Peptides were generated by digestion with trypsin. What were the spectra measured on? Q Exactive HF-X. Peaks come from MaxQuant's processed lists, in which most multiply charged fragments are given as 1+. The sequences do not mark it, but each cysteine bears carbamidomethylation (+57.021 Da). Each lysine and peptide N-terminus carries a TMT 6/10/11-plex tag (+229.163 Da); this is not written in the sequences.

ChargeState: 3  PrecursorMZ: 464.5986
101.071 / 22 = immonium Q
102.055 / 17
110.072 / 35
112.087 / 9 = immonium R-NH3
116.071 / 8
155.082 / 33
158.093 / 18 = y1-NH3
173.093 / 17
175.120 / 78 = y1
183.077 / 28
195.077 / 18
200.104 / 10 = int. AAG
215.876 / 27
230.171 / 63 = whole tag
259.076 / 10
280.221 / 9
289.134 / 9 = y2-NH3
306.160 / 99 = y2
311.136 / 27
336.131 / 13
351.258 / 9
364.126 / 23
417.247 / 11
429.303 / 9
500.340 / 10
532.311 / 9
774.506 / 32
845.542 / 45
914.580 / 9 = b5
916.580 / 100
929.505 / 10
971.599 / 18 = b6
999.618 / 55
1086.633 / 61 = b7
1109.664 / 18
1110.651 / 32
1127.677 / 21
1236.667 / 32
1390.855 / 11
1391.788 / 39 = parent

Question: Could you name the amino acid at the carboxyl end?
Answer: Residue: arginine (R).

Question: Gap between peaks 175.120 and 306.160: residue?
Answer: Gap: 131.040 | Match: methionine (M) | Residue mass: 131.040

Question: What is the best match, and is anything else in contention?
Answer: KAAGQGDMR
How sure: firm

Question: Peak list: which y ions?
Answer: y1 and y2.

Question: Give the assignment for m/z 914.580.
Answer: m/z: 914.580 | Ion: b5 | Description: the first 5 residues (KAAGQ), charge 1+

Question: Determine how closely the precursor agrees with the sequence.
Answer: The calculated m/z is 464.5992, so the error is -1.2 ppm.